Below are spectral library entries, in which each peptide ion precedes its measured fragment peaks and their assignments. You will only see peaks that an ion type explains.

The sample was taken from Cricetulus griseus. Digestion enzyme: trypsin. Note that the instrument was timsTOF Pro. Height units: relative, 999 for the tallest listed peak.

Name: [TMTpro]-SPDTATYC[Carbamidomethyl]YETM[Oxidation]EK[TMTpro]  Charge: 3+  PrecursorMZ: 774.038
136.077	999	imm. Y
392.246	111	b1
451.317	115	y1
580.364	285	y2
604.326	177	b3
663.401	144	y3-CH4SO
687.356	124	b4-H2O
705.371	225	b4
727.400	162	y3
764.444	167	y4-CH4SO
776.409	300	b5
828.441	143	y4
859.448	350	b6-H2O
877.456	429	b6
893.488	57	y5-CH4SO
957.484	120	y5
1040.520	97	b7
Probability: 99%

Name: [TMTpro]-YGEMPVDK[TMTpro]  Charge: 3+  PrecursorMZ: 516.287
136.075	163	imm. Y
440.288	35	a1
451.318	111	y1
468.283	110	b1
525.298	332	b2
566.347	345	y2
626.343	490	a3
654.340	999	b3
665.415	185	y3
757.385	104	a4
762.469	153	y4
785.388	98	b4
Probability: 99%

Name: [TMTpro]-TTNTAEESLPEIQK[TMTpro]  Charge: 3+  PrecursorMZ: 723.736
451.322	320	y1
562.348	66	y2-NH3
579.378	561	y2
621.353	241	b3
692.460	292	y3
704.391	80	b4-H2O
775.427	285	b5-H2O
793.436	535	b5
821.503	293	y4
900.556	88	y5-H2O
918.560	999	y5
922.483	273	b6
1051.514	69	b7
1120.535	273	b8-H2O
1138.560	169	b8
Probability: 99%